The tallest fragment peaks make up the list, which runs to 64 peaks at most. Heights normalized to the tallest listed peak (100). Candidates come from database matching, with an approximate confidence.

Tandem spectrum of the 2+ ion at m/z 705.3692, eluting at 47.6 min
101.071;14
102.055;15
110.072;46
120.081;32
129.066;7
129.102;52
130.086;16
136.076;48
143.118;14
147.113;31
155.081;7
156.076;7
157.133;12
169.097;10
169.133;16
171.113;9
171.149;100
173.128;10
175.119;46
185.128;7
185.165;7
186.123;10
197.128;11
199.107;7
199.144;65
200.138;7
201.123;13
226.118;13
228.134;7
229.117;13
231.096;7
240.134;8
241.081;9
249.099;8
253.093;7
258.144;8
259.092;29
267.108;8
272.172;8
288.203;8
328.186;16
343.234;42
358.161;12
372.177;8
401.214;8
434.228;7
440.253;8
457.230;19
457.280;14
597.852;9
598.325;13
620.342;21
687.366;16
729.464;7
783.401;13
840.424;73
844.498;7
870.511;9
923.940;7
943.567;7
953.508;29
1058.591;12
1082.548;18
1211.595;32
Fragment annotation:
ion	m/z
y1	147.113
y3	343.234
y4	457.280
y5	620.342
y6	783.401
y7	840.424
y8	953.508
y9	1082.548
y10	1211.595
b2	199.144
b3	328.186
b4	457.230
y1-H2O	129.102
y1-NH3	130.086
y4-NH3	440.253
a2	171.149
internal IG-CO	143.118
internal PV-CO	169.133
internal IG	171.113
internal PV	197.128
internal VE-CO	201.123
internal VE	229.117
internal EE-CO	231.096
internal EE-H2O	241.081
internal EE	259.092
internal VEE	358.161
internal EEI	372.177
imm(E)	102.055
imm(Y)	136.076
Candidate peptides:
1. VVEEIGYYNPVK | secure, 99%
Modifications: none
Chemical formula: C66H100N14O20
Calculated monoisotopic mass: 1408.7238 Da
Mass error: +0.0 ppm
Backbone bonds with an ion: 9 of 11

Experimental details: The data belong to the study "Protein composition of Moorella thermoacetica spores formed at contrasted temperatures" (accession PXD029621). This one is from Moorella thermoacetica ATCC 39073. Conditions of this sample: strain: ATCC 39073; material: spores; treatment: sporulation at 55 °C; medium: meat liver agar; extract: total spore protein extract. The sample was digested using trypsin. Instrument used: Exactive Plus. Fragmentation used: HCD.